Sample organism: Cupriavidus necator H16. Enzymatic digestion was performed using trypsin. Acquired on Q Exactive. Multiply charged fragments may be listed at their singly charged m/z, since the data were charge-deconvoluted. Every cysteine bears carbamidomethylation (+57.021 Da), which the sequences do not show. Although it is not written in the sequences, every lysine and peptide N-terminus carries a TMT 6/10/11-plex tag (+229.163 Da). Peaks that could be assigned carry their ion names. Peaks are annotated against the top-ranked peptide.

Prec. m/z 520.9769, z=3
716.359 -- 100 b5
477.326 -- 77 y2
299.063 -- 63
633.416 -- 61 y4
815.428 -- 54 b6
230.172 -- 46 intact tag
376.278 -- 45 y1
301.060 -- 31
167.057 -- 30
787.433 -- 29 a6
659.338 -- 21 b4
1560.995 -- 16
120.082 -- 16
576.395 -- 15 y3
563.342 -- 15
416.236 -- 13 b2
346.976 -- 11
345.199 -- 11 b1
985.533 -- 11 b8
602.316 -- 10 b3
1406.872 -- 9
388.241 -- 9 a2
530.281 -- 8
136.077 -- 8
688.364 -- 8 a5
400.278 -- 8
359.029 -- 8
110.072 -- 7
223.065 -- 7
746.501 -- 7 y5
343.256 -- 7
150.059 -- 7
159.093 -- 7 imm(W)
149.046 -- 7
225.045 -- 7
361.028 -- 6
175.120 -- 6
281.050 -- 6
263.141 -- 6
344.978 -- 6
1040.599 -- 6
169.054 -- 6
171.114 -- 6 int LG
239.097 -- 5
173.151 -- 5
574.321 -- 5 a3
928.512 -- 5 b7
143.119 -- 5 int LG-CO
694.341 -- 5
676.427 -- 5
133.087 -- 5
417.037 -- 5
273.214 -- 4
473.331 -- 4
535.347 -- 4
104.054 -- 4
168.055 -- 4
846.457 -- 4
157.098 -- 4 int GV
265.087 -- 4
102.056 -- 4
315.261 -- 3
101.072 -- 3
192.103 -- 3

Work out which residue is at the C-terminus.
Lysine, i.e. K.

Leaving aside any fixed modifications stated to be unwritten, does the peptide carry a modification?
Negative.

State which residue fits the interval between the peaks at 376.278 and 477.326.
Subtraction gives 101.048, which matches the residue mass of threonine (T) (101.048).

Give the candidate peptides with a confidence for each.
DAWGGVLGVTK
Match confidence: 99%
Alternatives: none

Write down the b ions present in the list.
b1, b2, b3, b4, b5, b6, b7 and b8.

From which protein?
Acetoin:2,6-dichlorophenolindophenol oxidoreductase subunit beta (acoB, P27746), residues 43 to 53.

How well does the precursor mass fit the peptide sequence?
With a calculated m/z of 520.9765, the error comes to +0.7 ppm.